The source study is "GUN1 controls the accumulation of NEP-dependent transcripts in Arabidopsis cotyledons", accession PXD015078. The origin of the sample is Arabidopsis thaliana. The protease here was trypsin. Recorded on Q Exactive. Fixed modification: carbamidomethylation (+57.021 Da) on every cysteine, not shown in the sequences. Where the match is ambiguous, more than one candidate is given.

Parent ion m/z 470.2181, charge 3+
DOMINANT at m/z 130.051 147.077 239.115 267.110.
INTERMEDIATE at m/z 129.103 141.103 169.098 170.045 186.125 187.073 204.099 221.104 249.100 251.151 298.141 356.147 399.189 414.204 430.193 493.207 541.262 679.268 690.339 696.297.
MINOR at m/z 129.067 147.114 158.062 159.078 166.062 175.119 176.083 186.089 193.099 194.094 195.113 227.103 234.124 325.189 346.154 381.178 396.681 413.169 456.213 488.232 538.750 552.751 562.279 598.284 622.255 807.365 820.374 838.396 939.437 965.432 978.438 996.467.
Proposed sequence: HEPEEGKPAETGQ (prob. 0.99)
Chemical formula: C58H89N17O24
Theoretical neutral mass: 1407.6266 Da
Share of listed intensity explained: 67%
Organism: Arabidopsis thaliana
Stretches of unproven order: H1-E2, P3-E4, P8-A9
Annotation:
267.11 b(2)
130.05 y(1)-NH3
147.08 y(1)
239.12 a(2)
187.07 y(2)-NH3
249.10 b(2)-H2O
169.10 int PA
298.14 int PAE
204.10 y(2)
541.26 int PEEGK
141.10 int PA-CO
399.19 int PAET
679.27 b(6)
186.13 int GK
356.15 int EPE
493.21 b(4)
488.23 b(9)^2
622.26 b(5)
456.21 int PAETG
552.75 b(10)^2
227.10 int EP
186.09 y(2)-H2O
413.17 int PEEG
807.37 b(7)
159.08 int TG
346.15 b(3)-H2O
129.07 y(1)-H2O